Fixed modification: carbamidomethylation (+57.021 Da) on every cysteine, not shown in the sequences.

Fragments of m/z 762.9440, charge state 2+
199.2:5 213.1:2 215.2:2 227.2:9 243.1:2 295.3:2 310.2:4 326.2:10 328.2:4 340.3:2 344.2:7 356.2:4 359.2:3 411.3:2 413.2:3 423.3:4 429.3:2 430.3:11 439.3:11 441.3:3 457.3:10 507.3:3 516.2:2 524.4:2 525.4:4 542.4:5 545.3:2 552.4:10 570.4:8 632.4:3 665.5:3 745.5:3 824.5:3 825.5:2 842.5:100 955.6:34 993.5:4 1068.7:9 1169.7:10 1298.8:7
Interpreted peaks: y4 at 430.3; y5 at 545.3; y6 at 632.4; y7 at 745.5; y8 at 842.5; y9 at 955.6; y10 at 1068.7; y11 at 1169.7; y12 at 1298.8; b2 at 227.2; b3 at 356.2; b4 at 457.3; b5 at 570.4; y4-NH3 at 413.2; y8-H2O at 824.5; b4-H2O at 439.3; b5-H2O at 552.4; b6-H2O at 665.5; a2 at 199.2; a3 at 328.2; a4 at 429.3; a5 at 542.4
What it could be:
1. LLETLLPLSDLAAR, 99%
Modified residues: none; Elemental formula: C69H121N17O21; Calculated mass: 1523.8923 Da; Precursor mass error: -12.4 ppm; Share of listed intensity explained: 81%; Bond coverage: 9 of 13; From protein: Fatty acid synthase (FASN, A0A671VFH0); Protein positions: 2391-2404; Species: Sparus aurata; Precursor neutral mass: 1523.873 Da

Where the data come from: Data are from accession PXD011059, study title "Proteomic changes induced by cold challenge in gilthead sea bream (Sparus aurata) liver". The sample derives from Sparus aurata. Experimental condition: material: liver (pool of three fish); time: t2 (end of 4-week cold maintenance at 11 °C); medium: experimental feed formulation; setting: recirculating aquaculture system tanks; extract: urea/thiourea/CHAPS protein extract, filter-aided tryptic digest. Protease used: trypsin. What were the spectra measured on? Q-Tof Ultima. Low-resolution MS/MS; allow 0.5 m/z on fragment masses.